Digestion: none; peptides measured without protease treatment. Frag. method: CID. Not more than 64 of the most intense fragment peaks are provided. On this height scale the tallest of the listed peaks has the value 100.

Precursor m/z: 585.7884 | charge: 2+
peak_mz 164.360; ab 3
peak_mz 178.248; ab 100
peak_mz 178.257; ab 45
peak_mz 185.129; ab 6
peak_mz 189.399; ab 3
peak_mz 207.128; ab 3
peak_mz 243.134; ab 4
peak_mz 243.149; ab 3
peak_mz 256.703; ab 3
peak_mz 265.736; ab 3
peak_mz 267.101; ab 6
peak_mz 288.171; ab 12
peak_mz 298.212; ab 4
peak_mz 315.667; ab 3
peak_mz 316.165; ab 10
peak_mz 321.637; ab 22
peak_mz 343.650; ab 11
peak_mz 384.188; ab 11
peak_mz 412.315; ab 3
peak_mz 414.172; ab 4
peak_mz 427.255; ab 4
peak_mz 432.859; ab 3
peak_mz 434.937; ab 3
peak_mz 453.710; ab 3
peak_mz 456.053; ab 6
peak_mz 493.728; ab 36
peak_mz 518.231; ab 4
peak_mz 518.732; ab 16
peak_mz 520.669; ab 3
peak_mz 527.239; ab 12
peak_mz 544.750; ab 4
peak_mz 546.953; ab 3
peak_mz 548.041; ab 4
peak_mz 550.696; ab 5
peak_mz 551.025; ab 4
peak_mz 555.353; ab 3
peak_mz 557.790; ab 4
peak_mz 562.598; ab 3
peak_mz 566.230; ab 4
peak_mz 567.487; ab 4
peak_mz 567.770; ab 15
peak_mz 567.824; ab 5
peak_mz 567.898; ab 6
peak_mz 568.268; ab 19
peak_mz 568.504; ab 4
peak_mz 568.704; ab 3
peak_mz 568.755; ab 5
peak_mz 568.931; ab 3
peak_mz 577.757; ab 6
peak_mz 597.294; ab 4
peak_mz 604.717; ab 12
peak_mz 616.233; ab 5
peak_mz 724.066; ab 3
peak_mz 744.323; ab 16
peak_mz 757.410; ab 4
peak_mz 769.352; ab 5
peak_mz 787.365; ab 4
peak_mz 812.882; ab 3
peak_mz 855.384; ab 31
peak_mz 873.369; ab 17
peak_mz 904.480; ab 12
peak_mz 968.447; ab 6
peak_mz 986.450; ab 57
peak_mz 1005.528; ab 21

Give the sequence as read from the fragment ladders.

The precursor has m/z 585.7884 and charge 2+, which gives a neutral mass of 1169.562 Da.

y ions, from the C-terminus, starting at water plus a proton (19.018):
y2 267.101: +248.083 = a gap consistent with M(+15.99) + T
y3 414.172: +147.071 = F
y5 616.233: +202.061 = a gap consistent with A + M, or C + V, or D + S
y6 744.323: +128.090 = K
y7 873.369: +129.046 = E
y8 986.450: +113.081 = L/I
Mass difference, last y ion to MH+: 184.12 = a gap consistent with A + L/I

In the b series, reading runs from the N-terminus and begins at a proton (1.007):
b2 185.129: +184.122 = a gap consistent with A + L/I
b3 298.212: +113.083 = L/I
b4 427.255: +129.043 = E
b5 555.353: +128.098 = K
b7 757.410: +202.057 = a gap consistent with D + S
b8 904.480: +147.070 = F
b9 1005.528: +101.048 = T
What is left from the last b ion to MH+ less water: 147.03 = M(+15.99)

From these steps alone: <184.122>LEK<202.057>FTM(ox). L stands for leucine or isoleucine, which have the same mass.

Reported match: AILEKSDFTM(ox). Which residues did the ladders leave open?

AI accounts for the 184.122 gap (calc. 184.121).
SD accounts for the 202.057 gap (calc. 202.059).
The whole peptide comes to 1169.564 Da, against 1169.562 measured.

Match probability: 0.99
Marked peaks: 185.129 (b2), 267.101 (y2), 298.212 (b3), 414.172 (y3), 427.255 (b4), 493.728 (y8²⁺), 555.353 (b5), 616.233 (y5), 744.323 (y6), 757.410 (b7), 873.369 (y7), 904.480 (b8), 968.447 (y8-H2O), 986.450 (y8), 1005.528 (b9)